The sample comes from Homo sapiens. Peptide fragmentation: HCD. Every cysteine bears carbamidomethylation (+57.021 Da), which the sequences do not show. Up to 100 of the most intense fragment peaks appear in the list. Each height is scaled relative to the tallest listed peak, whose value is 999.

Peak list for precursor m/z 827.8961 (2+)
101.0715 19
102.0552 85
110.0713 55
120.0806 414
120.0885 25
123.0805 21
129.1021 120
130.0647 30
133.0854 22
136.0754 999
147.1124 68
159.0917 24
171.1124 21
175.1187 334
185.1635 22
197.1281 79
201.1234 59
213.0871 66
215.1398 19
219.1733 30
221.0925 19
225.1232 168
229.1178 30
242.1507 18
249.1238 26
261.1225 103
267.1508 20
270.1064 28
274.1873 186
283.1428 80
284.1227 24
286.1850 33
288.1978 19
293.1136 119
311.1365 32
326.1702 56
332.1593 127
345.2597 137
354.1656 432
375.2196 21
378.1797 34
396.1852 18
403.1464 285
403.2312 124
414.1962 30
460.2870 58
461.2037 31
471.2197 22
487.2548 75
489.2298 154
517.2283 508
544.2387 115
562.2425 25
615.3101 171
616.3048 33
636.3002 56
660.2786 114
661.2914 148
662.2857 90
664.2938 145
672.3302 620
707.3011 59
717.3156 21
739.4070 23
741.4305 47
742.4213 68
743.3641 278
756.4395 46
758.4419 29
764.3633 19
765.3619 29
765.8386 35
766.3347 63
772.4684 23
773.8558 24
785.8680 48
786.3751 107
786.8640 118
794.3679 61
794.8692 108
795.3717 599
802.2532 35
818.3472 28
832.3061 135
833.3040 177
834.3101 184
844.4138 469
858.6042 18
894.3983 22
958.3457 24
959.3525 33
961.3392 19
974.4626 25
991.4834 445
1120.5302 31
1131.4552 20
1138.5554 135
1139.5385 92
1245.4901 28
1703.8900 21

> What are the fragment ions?
175.1187: y1 +R
274.1873: y2 +V
403.2312: y3 +E
615.3101: y5 +PD
672.3302: y6 +G
743.3641: y7 +A
844.4138: y8 +T
991.4834: y9 +F
1138.5554: y10 +F
225.1232: b2 +[Gln->pyro-Glu]-QL
354.1656: b3 +E
517.2283: b4 +Y
664.2938: b5 +F
414.1962: y8-NH3^2
974.4626: y9-NH3
894.3983: b7-H2O
197.1281: a2
326.1702: a3
636.3002: a5
201.1234: EV-CO internal
213.0871: PD internal
229.1178: EV internal
249.1238: FT internal
270.1064: GPD internal
283.1428: YF-CO internal
293.1136: EY internal
311.1365: YF internal
101.0715: Q immonium
102.0552: E immonium
120.0806: F immonium
136.0754: Y immonium

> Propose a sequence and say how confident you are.
[Gln->pyro-Glu]-QLEYFFTAGPDEVR
Assignment confidence: fairly confident, 90%
Other candidates: none in contention

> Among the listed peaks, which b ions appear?
b2, b3, b4 and b5.

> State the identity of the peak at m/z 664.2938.
m/z 664.2938 represents b5, namely the first 5 residues (QLEYF), charge 1+.

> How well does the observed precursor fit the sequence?
Since the calculated m/z is 827.8910, the error works out to +6.1 ppm.